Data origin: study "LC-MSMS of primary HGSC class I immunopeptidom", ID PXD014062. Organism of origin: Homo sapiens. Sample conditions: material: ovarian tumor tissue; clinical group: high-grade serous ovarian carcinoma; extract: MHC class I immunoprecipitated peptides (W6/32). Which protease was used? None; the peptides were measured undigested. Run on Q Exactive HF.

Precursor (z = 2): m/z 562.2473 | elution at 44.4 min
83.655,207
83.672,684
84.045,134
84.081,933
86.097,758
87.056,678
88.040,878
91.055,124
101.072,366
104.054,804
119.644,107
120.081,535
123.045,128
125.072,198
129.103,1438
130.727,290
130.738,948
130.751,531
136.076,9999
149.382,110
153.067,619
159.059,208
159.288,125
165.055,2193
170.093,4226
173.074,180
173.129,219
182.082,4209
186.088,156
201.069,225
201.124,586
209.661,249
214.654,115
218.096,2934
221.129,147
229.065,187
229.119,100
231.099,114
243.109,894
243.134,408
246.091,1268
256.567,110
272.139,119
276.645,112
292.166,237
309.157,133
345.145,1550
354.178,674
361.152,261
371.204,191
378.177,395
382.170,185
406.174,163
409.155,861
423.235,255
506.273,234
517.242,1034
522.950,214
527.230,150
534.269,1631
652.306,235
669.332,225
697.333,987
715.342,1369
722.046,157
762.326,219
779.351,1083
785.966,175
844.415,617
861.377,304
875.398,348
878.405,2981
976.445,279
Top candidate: NMYKGGQYY
Match confidence: 99%
Elemental formula: C51H70N12O15S; Mass error: -0.3 ppm; Bonds covered: 4 of 8; Protein's organism: Homo sapiens
Matched peaks:
  84.05 imm. Q-17
  84.08 imm. K-17
  87.06 a1
  101.07 imm. Q
  104.05 imm. M
  136.08 imm. Y
  182.08 y1
  186.09 GQ internal
  218.10 a2
  229.07 b2-17
  243.11 GGQ internal
  246.09 b2
  292.17 YK internal
  345.15 y2
  371.20 KGGQ internal
  406.17 GGQY internal
  409.16 b3
  715.34 y6
  762.33 b7-17
  779.35 b7
  861.38 y7-17
  878.41 y7